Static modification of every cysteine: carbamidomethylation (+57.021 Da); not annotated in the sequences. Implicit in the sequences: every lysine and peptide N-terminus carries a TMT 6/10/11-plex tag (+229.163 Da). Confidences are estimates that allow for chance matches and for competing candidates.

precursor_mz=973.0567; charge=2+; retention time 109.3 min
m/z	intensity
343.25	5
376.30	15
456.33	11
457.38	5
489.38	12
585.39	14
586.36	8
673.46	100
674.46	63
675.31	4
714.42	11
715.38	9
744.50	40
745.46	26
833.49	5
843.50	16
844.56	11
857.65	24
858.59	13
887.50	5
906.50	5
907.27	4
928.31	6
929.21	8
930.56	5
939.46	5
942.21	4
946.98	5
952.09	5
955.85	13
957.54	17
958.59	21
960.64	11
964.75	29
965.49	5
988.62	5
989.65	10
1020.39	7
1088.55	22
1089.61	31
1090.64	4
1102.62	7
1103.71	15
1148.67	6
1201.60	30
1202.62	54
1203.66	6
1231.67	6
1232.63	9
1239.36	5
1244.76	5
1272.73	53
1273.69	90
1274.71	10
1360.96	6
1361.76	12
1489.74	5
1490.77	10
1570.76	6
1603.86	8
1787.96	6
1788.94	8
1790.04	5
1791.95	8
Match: LIEEENMLAPSLK
Posterior probability: 99%
Close rivals: none
Mods: only the fixed ones
Molecular formula: C81[13C]8H151N17[15N]2O26S
Bonds covered: 11 of 12
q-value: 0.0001
Protein: Gamma-tubulin complex component 4 (TUBGCP4, Q9UGJ1)
Protein positions: 243-255
Taxon: Homo sapiens
Precursor neutral mass: 1944.099 Da
Order not fixed by the main ion series: P10-S11
Ions assigned:
y1 376.30
y2 489.38
y4 673.46
y5 744.50
y6 857.65
y7 988.62
y8 1102.62
y9 1231.67
y11 1489.74
b1 343.25
b2 456.33
b3 585.39
b4 714.42
b5 843.50
b6 957.54
b7 1088.55
b8 1201.60
b9 1272.73
b6-H2O 939.46
a9 1244.76
y6+i 858.59

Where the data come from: Material from Homo sapiens was analysed. Sample conditions: fraction: 5. The digest was prepared with trypsin. Fragmentation by CID; spectra measured on Orbitrap Fusion Lumos. Fragment m/z values are accurate only to about 0.5.